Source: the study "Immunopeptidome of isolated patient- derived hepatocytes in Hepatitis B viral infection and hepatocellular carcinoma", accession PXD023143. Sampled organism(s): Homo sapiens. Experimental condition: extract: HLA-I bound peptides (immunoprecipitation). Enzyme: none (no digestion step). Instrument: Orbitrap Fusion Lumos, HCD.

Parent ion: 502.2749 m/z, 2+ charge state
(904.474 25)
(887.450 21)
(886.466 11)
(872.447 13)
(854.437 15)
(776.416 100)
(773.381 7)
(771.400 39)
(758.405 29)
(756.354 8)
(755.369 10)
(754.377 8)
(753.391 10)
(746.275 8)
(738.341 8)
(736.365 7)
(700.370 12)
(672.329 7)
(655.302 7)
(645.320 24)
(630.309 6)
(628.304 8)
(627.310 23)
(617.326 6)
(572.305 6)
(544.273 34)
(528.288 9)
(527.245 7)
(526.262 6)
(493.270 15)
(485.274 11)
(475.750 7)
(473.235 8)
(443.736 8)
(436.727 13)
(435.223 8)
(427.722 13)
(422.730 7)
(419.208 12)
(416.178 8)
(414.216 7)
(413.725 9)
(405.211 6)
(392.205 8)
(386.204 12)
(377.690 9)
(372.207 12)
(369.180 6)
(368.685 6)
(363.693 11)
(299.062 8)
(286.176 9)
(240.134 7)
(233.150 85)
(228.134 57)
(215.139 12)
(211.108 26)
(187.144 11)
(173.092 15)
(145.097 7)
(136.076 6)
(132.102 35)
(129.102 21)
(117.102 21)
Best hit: VQKESQATL
Est. probability: 99%
Lower-ranked matches: none close
Mods: none; Formula: C42H74N12O16; Calculated mass: 1002.5346 Da; Precursor error: +0.7 ppm; Source protein: Protein O-GlcNAcase (OGA, O60502); Residues: 2-10; Precursor neutral mass: 1002.535 Da
Ion assignments: y1 +L 132.102; y2 +T 233.150; y7 776.416; y8 +Q 904.474; b2 +VQ 228.134; b4 +KE 485.274; b5 +S 572.305; b7 +QA 771.400; b7++ 386.204; b8 +T 872.447; b8++ 436.727; y2-H2O 215.139; y3-H2O 286.176; y6-H2O 630.309; y7-H2O 758.405; y8-H2O 886.466; y8-NH3 887.450; y8-H2O++ 443.736; b2-NH3 211.108; b7-H2O 753.391; b7-NH3 754.377; b7-NH3++ 377.690; b8-H2O 854.437; b8-H2O++ 427.722; parent-H2O++ 493.270; internal AT-CO 145.097; internal AT 173.092; internal ESQA 416.178; internal QKES 473.235